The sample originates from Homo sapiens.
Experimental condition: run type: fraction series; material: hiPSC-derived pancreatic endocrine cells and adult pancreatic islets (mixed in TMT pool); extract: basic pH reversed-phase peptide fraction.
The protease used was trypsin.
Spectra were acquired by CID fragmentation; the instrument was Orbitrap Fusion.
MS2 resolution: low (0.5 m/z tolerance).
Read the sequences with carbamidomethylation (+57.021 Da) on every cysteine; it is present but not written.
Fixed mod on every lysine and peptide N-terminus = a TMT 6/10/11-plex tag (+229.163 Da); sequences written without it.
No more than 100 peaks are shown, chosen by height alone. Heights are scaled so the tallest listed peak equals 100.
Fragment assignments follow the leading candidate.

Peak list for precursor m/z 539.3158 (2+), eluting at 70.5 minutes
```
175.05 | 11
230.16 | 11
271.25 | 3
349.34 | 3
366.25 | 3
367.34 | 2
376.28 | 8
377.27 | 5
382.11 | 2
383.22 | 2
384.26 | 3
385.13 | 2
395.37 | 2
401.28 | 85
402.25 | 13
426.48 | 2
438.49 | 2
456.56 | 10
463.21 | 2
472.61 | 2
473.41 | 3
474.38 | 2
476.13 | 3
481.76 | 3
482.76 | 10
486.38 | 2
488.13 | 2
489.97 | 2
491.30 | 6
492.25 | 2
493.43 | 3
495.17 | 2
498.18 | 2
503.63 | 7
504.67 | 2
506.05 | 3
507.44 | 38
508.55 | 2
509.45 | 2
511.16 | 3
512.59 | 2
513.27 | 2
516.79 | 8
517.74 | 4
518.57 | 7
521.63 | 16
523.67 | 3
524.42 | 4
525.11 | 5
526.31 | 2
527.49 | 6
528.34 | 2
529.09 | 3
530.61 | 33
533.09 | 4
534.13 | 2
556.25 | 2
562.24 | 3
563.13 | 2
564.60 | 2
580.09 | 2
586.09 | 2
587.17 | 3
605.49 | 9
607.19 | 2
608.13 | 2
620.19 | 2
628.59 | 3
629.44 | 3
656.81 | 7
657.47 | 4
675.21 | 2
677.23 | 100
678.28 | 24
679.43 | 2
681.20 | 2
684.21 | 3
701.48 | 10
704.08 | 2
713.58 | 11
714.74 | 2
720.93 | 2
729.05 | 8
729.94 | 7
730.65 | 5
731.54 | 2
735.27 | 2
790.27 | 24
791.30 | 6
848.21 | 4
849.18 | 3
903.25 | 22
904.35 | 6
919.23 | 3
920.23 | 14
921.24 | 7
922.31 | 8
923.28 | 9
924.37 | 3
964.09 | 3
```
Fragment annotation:
y1 +R 175.05
y3 +LL 401.28
y6 +NAD 701.48
b2 +FN 491.30
b3 +A 562.24
b4 +D 677.23
b5 +L 790.27
b6 +L 903.25
y3-NH3 384.26
a2 463.21
p-H2O++ 530.61
y3 13C 402.25
b2 13C 492.25
b4 13C 678.28
b5 13C 791.30
b6 13C 904.35
Candidate: FNADLLR (prob. 99%)
Formula: C46[13C]4H81N12[15N]O13 | Theoretical neutral mass: 1076.6181 Da | Share of listed intensity explained: 49% | Backbone bonds with an ion: 6 of 6 | Protein: BMP/retinoic acid-inducible neural-specific protein 1 (BRINP1, O60477) | Residues whose order the peaks leave open: none